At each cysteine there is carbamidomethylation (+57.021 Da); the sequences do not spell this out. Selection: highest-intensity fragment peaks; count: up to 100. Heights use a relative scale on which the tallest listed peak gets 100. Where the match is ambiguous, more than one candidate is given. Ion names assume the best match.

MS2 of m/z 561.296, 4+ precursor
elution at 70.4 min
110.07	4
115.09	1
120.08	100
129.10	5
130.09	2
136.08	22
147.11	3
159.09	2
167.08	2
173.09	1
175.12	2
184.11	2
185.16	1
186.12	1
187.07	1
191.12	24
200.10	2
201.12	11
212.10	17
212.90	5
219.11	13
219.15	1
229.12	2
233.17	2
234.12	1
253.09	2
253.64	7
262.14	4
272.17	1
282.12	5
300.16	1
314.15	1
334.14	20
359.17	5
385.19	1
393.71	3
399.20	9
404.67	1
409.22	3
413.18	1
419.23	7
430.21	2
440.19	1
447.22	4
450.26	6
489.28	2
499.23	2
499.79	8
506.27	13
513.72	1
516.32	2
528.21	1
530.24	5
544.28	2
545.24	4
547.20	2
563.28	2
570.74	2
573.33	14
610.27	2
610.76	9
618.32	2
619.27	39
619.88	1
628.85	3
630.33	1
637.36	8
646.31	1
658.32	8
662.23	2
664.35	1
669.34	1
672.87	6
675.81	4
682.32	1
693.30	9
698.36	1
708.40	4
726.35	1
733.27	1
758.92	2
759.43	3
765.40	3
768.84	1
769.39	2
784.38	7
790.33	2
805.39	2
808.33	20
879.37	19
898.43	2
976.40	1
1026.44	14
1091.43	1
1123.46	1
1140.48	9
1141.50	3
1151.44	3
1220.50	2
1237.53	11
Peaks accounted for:
ion	m/z
y1 +R	175.12
y2 +P	272.17
y7++	393.71
y8++ +L	450.26
y9++ +V	499.79
y10++ +F	573.33
y11++ +Q	637.36
y12++ +A	672.87
y13++ +A	708.40
y14++ +T	758.92
y14+++	506.27
b2 +GK	186.12
b5 +ETF	563.28
b6 +Y	726.35
b8 +TA	898.43
y6-NH3	698.36
y7-NH3	769.39
y11-NH3++	628.85
immonium F	120.08
immonium Y	136.08
y14++ isotope	759.43
Possible identities:
1. GKETFYTAAQFVLATGERPR | confident
PTMs: none; Monoisotopic mass: 2241.1542 Da; Matched intensity: 35%; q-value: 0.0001; Taxon: Danio rerio; Measured neutral mass: 2241.155 Da; Stretches of unproven order: G1-K2, E3-F5, A14-R18
Probable second peptide in the scan: FADLPNFADYMHDK [z=3] - y1 147.11, b2 219.11, y2 262.14, b3 334.14, y3 399.20, b4 447.22, y4 530.24, b5 544.28, b6 658.32, y5 693.30, b7 805.39, y6 808.33, y7 879.37, y8 1026.44, y9 1140.48, y10 1237.53

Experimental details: Sampled organism(s): Danio rerio. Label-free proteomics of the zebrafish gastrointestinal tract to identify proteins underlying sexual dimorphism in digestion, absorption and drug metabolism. The sample: material: gastrointestinal tract. Proteins were digested with trypsin. Spectra from Q Exactive HF, fragmentation method HCD.